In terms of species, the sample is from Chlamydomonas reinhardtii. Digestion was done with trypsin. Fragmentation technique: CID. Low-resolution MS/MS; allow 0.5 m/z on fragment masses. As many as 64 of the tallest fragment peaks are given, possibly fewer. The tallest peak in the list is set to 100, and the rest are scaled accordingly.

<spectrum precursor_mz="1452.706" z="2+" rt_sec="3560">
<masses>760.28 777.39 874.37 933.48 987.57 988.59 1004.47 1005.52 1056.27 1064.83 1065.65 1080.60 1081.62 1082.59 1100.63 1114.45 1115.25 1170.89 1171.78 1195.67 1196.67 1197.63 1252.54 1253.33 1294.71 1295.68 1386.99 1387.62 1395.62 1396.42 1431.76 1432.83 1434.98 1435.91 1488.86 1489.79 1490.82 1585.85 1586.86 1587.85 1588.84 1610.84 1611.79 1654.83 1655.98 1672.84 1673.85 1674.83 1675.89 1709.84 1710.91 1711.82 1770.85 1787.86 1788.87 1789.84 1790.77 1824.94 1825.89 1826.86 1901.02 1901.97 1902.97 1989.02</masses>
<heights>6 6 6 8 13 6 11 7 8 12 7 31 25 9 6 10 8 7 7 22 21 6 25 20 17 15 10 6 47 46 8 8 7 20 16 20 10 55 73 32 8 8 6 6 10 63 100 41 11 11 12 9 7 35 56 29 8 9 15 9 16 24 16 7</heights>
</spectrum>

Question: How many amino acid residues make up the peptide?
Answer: Residue count: 27.

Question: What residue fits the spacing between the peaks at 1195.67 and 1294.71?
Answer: Observed 99.04, residue mass 99.07, matched to valine (V).

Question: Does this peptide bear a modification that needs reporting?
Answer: None to report.

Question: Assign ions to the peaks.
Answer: 933.48 y9+ | 1080.60 y10+ +F | 1195.67 y11+ +D | 1294.71 y12+ +V | 1431.76 y13+ +H | 1488.86 y14+ +G | 1585.85 y15+ +P | 1672.84 y16+ +S | 1787.86 y17+ +D | 1901.02 y18+ +I | 1114.45 y21++ +VNL | 1170.89 y22++ +L | 1395.62 y26++ | 777.39 b7+ | 1004.47 b9+ +NL | 1610.84 b15+ | 1709.84 b16+ +V | 1824.94 b17+ +D | 1654.83 y16-H2O+ | 1770.85 y17-NH3+ | 760.28 b7-NH3+ | 874.37 b8-NH3+ | 987.57 b9-NH3+ | 1100.63 b10-NH3+ | 988.59 b9-NH3+ 13C | 1005.52 b9+ 13C | 1081.62 y10+ 13C | 1196.67 y11+ 13C | 1295.68 y12+ 13C | 1432.83 y13+ 13C | 1611.79 b15+ 13C | 1710.91 b16+ 13C

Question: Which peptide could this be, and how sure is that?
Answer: DGNDYLVNLIDSPGHVDFSSEVTAALR (0.99)

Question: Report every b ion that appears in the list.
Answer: b7, b9, b15, b16 and b17.

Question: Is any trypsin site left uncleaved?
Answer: No missed cleavages.